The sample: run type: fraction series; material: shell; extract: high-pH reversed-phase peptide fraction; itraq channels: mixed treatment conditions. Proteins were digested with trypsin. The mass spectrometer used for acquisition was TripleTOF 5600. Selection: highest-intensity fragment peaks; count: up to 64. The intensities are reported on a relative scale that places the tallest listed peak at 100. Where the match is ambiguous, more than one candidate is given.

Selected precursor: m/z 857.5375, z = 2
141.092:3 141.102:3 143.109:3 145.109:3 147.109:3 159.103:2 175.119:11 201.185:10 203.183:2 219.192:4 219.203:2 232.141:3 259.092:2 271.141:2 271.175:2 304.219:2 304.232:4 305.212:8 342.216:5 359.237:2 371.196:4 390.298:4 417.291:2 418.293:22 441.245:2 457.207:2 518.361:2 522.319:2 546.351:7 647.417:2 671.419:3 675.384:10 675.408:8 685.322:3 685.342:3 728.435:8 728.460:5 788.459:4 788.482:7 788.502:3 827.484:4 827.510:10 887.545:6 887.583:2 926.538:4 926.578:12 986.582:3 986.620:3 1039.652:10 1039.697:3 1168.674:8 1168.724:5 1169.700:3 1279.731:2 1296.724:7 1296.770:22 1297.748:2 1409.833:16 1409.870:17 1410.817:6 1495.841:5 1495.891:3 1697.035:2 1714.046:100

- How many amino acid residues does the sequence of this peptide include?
  14 amino acid residues.

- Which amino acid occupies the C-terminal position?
  Arginine, written R.

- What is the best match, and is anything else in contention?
  (+304.21)-LQEIVVGAAAVAIR (99%)

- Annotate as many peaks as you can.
  1714.046 (prec), 418.293 (b1), 1296.770 (y13), 1409.833 (b12-NH3), 926.578 (y10), 175.119 (y1), 1039.652 (y11), 827.510 (y9), 728.435 (y8), 305.212 (whole tag), 675.408 (b3), 1168.674 (b9-NH3), 788.482 (b4), 546.351 (b2), 887.545 (b5), 1168.724 (y12), 342.216 (y3-NH3), 390.298 (a1), 671.419 (y7), 986.620 (b6), 271.141 (int GAAA), 1279.731 (y13-NH3), 359.237 (y3), 271.175 (y2-NH3), 518.361 (a2)

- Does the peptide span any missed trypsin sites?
  No missed sites.